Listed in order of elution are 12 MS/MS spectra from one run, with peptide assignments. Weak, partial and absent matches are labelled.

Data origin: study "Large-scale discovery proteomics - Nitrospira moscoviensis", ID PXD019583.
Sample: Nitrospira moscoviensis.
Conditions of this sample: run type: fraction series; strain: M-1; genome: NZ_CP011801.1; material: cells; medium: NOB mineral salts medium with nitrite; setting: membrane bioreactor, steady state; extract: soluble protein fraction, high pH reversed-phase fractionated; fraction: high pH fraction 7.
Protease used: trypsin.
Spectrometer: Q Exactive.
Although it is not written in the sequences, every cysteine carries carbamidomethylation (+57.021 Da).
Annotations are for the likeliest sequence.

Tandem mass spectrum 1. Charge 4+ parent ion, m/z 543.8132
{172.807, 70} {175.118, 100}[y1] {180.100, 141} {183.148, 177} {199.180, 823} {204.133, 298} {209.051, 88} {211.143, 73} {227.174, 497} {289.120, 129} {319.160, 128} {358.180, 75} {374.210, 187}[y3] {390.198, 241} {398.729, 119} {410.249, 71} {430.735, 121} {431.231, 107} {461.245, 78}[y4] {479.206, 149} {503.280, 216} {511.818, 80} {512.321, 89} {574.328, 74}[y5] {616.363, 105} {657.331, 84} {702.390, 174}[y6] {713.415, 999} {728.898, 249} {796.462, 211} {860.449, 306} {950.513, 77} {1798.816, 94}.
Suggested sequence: RVAHEIKNPLTPIQLSAQR at M+1
Certainty: 90%
Alternatives: nothing close
Mods: none; Molecular formula: C95H163N31O27; Species: Nitrospira moscoviensis

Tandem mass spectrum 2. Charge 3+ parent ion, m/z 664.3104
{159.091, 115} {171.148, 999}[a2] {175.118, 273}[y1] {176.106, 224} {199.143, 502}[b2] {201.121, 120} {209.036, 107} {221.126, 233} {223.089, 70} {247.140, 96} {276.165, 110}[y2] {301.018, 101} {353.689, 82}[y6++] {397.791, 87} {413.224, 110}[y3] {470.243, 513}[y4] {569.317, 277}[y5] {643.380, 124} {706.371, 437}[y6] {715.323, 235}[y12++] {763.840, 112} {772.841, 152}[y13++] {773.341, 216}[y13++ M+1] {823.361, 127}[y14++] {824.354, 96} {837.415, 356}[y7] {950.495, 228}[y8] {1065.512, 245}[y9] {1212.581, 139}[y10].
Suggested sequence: VVFTN[Deamidated]GCFDLMHVGHTR
Certainty: 90%
Alternatives: nothing close
Mods: deamidation on N5; Molecular formula: C87H131N25O25S2; Species: Nitrospira moscoviensis

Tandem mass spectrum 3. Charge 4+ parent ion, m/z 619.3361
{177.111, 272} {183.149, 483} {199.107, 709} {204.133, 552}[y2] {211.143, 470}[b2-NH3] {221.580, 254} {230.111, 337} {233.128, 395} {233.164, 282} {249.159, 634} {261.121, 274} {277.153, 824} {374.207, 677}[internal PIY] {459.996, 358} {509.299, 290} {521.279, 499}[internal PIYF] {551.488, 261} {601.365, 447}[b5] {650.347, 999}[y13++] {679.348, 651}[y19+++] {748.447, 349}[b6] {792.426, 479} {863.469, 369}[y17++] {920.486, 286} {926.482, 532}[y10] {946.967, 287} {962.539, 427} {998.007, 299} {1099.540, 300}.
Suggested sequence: KVPIYFVTPEPYIGHMGLAGVGK at M+1
Certainty: 85%
Alternatives: anything else, probability 15%
Mods: none; Molecular formula: C118H181N27O29S; Species: Nitrospira moscoviensis

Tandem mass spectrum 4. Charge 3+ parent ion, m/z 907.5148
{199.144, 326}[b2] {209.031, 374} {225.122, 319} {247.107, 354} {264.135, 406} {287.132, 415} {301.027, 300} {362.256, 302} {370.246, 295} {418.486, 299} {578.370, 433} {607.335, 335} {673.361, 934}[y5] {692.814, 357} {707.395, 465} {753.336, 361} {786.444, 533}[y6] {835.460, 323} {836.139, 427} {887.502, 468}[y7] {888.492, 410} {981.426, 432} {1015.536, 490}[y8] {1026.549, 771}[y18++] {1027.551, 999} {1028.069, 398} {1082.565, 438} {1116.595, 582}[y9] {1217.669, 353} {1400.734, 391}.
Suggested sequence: VVVGSILPPKGVVEQTTQTIIQEQR at M+1
Certainty: 90%
Alternatives: nothing close
Mods: none; Molecular formula: C120H207N33O38; Species: Nitrospira moscoviensis

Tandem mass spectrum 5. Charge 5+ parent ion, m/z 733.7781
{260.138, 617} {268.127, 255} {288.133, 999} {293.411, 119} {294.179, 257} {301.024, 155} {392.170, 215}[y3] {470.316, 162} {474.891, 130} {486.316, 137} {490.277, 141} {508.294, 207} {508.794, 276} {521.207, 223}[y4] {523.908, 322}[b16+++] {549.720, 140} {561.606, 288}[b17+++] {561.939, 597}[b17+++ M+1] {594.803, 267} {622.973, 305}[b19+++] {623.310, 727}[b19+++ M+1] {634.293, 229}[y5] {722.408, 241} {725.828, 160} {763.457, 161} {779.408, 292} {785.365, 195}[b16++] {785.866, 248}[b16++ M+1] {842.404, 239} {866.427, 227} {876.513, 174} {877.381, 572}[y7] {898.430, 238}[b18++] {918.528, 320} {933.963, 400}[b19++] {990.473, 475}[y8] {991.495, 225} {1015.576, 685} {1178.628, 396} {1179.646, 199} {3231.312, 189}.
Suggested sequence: NHGAAAGATLEHSHSQLIALPIVPTSVINEIEGCR at M+2
Certainty: 90%
Alternatives: nothing close
Mods: only the fixed ones; Molecular formula: C157H256N48O51S; Species: Nitrospira moscoviensis

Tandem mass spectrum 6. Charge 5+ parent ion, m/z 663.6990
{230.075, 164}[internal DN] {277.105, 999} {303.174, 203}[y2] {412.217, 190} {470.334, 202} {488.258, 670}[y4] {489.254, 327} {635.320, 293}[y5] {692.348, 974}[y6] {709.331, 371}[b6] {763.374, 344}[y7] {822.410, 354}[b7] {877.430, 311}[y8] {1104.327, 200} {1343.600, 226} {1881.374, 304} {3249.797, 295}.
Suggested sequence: KGNFDFINETAYQFGSMGDNAGANAGFGQQR at M+2
Certainty: 80%
Alternatives: anything else, probability 20%

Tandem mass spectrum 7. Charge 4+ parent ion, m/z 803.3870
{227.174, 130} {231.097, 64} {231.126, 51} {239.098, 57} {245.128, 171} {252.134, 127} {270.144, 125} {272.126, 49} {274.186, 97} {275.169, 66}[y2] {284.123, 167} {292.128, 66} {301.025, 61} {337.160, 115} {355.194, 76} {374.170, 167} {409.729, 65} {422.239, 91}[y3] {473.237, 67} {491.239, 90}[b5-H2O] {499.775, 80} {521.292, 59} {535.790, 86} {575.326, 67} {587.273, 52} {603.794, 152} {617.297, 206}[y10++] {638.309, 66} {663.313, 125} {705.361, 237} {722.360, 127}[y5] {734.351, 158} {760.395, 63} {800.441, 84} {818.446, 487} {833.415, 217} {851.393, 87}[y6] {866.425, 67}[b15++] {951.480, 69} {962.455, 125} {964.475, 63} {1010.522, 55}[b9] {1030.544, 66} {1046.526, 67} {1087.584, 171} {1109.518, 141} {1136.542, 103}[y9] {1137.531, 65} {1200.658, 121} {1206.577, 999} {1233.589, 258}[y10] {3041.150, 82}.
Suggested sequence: GADKHPLYQYLTEQSPFPGEVEWNFQK at M+2
Certainty: 90%
Alternatives: nothing close
Mods: none; Molecular formula: C149H210N36O44; Species: Nitrospira moscoviensis

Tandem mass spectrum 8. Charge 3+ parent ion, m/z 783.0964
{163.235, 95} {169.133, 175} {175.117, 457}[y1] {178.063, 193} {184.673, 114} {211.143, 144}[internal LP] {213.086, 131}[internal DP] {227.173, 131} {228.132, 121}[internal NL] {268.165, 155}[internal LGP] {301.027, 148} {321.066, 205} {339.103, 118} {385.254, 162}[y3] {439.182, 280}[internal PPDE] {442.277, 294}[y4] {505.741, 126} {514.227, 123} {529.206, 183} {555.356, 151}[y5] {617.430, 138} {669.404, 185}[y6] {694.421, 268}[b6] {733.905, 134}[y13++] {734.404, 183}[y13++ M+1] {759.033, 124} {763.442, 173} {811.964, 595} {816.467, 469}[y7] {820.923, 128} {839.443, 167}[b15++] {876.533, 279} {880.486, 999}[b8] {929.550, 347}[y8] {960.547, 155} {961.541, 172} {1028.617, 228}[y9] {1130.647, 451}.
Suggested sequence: LRLPVDADPPDEVIFNLGPIR at M+1
Certainty: 99%
Alternatives: nothing close
Mods: none; Molecular formula: C107H172N28O31; Species: Nitrospira moscoviensis

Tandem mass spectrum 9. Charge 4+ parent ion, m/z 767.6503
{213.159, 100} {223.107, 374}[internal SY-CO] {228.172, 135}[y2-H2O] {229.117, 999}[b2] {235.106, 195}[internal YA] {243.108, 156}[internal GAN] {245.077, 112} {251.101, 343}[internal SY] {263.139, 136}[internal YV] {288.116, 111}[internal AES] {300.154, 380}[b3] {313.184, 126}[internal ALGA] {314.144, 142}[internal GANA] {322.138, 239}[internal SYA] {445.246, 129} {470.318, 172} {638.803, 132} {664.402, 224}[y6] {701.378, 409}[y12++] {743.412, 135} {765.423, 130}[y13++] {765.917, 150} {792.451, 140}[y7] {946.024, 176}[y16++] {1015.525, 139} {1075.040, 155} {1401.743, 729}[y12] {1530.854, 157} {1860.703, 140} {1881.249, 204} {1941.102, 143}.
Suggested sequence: DLAESYALGANAYVVKPVEFHQFLSAVK at M+1
Certainty: 85%
Alternatives: anything else, probability 15%
Mods: none; Molecular formula: C143H216N34O41; Species: Nitrospira moscoviensis

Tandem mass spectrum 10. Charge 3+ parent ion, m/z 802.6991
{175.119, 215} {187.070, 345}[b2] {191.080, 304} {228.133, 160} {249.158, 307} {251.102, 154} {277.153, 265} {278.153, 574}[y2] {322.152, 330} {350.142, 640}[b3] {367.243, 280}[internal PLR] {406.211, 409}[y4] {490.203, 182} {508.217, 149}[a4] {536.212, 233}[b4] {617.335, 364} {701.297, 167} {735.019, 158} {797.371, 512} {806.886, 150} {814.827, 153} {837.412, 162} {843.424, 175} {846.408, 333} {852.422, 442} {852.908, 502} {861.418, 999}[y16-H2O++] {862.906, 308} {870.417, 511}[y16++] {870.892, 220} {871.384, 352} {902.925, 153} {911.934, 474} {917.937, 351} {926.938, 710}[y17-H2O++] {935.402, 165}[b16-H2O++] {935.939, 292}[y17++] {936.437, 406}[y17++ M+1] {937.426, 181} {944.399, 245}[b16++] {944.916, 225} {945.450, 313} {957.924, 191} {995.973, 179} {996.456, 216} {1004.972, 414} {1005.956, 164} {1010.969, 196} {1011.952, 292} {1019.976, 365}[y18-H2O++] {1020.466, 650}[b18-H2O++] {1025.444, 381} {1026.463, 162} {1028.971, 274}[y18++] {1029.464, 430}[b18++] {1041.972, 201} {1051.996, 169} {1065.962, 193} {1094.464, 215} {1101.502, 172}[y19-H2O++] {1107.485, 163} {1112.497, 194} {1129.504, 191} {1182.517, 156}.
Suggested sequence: ADYWMPLRPESDGALFLGAMK, carrying a calcium ion in place of two protons (+37.947 Da) at an undetermined site
Certainty: 40%
Alternatives: anything else, probability 60%

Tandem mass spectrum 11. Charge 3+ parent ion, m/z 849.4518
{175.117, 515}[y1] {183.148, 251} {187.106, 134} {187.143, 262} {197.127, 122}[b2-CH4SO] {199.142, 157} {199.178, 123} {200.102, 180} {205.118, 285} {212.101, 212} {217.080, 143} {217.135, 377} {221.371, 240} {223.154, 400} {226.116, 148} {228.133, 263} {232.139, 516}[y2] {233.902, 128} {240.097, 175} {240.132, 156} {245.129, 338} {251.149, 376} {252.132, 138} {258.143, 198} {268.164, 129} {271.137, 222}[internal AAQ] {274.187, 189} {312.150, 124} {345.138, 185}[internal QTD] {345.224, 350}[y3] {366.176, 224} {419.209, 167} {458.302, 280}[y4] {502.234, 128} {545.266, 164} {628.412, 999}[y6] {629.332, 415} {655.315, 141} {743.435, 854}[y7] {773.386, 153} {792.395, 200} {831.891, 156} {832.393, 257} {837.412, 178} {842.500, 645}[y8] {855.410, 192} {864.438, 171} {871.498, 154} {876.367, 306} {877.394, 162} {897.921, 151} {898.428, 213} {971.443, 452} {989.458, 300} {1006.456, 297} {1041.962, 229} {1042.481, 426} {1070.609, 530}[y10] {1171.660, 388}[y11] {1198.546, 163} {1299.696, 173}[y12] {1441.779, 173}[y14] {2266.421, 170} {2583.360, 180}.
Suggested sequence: LM[Oxidation]EGASGTEIVAAQTDLVDGLIIGR at M+1
Certainty: 90%
Alternatives: nothing close
Mods: oxidation on M2; Molecular formula: C108H185N29O39S; Species: Nitrospira moscoviensis

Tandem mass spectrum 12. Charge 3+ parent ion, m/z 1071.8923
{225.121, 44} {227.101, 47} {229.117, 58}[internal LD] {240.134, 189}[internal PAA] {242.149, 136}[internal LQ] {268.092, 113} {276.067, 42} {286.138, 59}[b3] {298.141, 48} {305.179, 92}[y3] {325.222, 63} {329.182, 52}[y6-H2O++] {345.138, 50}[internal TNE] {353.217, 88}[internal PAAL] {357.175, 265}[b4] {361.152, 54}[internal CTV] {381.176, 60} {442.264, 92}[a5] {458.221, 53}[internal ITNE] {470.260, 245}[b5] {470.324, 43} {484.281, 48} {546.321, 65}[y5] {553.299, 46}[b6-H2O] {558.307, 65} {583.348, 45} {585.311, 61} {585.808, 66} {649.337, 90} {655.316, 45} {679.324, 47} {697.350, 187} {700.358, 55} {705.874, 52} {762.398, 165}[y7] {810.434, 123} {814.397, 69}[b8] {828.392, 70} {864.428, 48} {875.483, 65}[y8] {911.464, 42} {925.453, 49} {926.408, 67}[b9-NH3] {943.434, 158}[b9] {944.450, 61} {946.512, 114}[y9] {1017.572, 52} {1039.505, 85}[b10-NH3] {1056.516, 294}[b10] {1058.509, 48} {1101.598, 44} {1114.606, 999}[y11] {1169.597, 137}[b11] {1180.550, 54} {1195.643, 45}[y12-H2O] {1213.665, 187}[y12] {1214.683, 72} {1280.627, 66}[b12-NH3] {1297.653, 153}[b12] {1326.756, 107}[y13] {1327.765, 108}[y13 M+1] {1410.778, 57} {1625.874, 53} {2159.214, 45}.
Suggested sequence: LGDAITNEELLQLDCTVLVPAALSEQITGK at M+2
Certainty: 99%
Alternatives: nothing close
Mods: only the fixed ones; Molecular formula: C139H235N35O49S; Species: Nitrospira moscoviensis